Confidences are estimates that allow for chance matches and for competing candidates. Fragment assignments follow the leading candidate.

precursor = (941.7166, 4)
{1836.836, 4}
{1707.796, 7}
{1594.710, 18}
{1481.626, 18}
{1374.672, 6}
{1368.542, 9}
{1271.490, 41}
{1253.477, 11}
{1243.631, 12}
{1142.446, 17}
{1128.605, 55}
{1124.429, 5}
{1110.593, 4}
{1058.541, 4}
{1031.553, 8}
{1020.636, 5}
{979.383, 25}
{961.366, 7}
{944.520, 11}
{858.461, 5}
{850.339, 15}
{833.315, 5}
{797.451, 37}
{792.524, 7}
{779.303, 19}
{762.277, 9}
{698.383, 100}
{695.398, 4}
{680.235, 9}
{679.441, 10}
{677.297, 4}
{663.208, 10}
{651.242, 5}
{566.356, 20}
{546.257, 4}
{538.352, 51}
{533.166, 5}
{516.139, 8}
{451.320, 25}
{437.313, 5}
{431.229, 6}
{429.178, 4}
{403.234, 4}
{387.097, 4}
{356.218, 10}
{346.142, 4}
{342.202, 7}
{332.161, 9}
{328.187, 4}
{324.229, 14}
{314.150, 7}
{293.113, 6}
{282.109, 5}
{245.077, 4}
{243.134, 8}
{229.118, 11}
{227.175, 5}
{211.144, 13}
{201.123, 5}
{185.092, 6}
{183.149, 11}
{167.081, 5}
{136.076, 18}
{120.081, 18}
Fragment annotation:
m/z 451.320: y1
m/z 538.352: y2
m/z 698.383: y3
m/z 797.451: y4
m/z 944.520: y5
m/z 1031.553: y6
m/z 1128.605: y7
m/z 1243.631: y8
m/z 1374.672: y9
m/z 533.166: b4
m/z 680.235: b5
m/z 779.303: b6
m/z 850.339: b7
m/z 979.383: b8
m/z 1142.446: b9
m/z 1271.490: b10
m/z 1368.542: b11
m/z 1481.626: b12
m/z 1594.710: b13
m/z 1707.796: b14
m/z 1836.836: b15
m/z 1110.593: y7-H2O
m/z 387.097: b3-NH3
m/z 516.139: b4-NH3
m/z 663.208: b5-NH3
m/z 762.277: b6-NH3
m/z 833.315: b7-NH3
m/z 961.366: b8-H2O
m/z 1124.429: b9-H2O
m/z 1253.477: b10-H2O
m/z 167.081: internal-PS-H2O
m/z 183.149: internal-PL-CO
m/z 185.092: internal-PS
m/z 201.123: internal-VE-CO
m/z 211.144: internal-PL
m/z 227.175: internal-LL
m/z 229.118: internal-VE
m/z 243.134: internal-LE
m/z 245.077: internal-DE
m/z 293.113: internal-EY
m/z 314.150: internal-PSF-H2O
m/z 324.229: internal-PLL
m/z 328.187: internal-VEV
m/z 332.161: internal-PSF
m/z 342.202: internal-LVE
m/z 346.142: internal-VMD
m/z 356.218: internal-LLE
m/z 431.229: internal-PSFV
m/z 437.313: internal-PLLL
m/z 566.356: internal-PLLLE
m/z 679.441: internal-PLLLEI
m/z 120.081: F immonium
m/z 136.076: Y immonium
Peptide: QC[Carbamidomethyl]DEFVAEYEPLLLEILVEVMDPSFVC[Carbamidomethyl]SK[TMTpro], probability 0.99
Elemental formula: C163[13C]7H264N34[15N]2O53S3
Mass error: -0.9 ppm
Intensity explained: 94%
Source protein: Prosaposin (Psap, P10960)
Residues: 480-508
Species: Rattus norvegicus
Measured neutral mass: 3762.837 Da

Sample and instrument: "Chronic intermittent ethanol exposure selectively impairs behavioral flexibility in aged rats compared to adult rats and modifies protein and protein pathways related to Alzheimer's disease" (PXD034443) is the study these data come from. In terms of species, the sample is from Rattus norvegicus. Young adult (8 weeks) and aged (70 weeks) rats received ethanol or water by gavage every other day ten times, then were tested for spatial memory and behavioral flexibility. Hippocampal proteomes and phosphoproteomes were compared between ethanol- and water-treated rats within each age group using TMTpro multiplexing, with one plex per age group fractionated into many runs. The sample: material: hippocampus; time: young adult (8 weeks old at start); tmt mix: ethanol gavage and water gavage rats; fraction: 1. Enzymatic digestion was performed using trypsin. Recorded on Q Exactive HF.